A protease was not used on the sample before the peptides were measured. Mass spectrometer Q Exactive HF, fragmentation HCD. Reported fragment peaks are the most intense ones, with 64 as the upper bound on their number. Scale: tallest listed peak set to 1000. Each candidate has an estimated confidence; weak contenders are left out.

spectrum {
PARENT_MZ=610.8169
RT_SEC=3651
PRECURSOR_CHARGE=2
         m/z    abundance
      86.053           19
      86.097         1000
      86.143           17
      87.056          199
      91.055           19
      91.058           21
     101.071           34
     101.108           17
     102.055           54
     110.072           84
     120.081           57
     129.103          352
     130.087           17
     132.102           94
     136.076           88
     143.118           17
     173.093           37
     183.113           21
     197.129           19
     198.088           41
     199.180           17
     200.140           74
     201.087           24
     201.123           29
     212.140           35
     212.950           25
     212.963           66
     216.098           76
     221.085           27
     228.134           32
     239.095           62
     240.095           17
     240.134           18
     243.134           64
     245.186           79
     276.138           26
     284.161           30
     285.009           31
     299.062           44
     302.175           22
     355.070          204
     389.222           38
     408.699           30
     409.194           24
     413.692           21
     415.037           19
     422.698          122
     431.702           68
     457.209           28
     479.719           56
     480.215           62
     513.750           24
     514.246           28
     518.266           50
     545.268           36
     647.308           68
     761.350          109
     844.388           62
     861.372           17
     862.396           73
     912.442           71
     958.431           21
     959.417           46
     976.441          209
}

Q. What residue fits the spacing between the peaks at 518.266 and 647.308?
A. Measured gap 129.042 versus residue mass 129.043: a match to glutamate (E).

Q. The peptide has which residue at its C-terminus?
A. That is leucine or isoleucine (L/I).

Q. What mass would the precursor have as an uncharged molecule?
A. Computed: 1219.619 Da. Method: (m/z − 1.00728) × 2.

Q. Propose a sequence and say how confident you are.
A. KM(+15.99)LEENTNIL
Confidence in the match: 99%

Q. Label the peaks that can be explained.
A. 132.102 [y1 +L], 245.186 [y2 +I], 276.138 [b2 +KM(+15.99)], 389.222 [b3 +L], 518.266 [b4 +E], 647.308 [b5 +E], 761.350 [b6 +N], 862.396 [b7 +T], 431.702 [b7^2+], 976.441 [b8 +N], 545.268 [b9^2+ +I], 212.140 [b2-CH4SO], 844.388 [b7-H2O], 422.698 [b7-H2O^2+], 912.442 [b8-CH4SO], 958.431 [b8-H2O], 959.417 [b8-NH3], 479.719 [b8-H2O^2+], 480.215 [b8-NH3^2+], 101.108 [a1], 198.088 [internal-NT-H2O], 200.140 [internal-NI-CO], 216.098 [internal-NT], 228.134 [internal-NI], 243.134 [internal-LE], 86.097 [immonium L/I], 87.056 [immonium N], 102.055 [immonium E]

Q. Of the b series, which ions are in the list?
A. b2, b3, b4, b5, b6, b7, b8 and b9.

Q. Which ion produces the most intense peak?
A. At m/z 86.097 the ion is immonium L/I, which denotes the immonium ion of leucine or isoleucine.

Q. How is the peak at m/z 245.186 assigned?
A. m/z 245.186 represents y2, namely the last 2 residues (IL), charge 1+.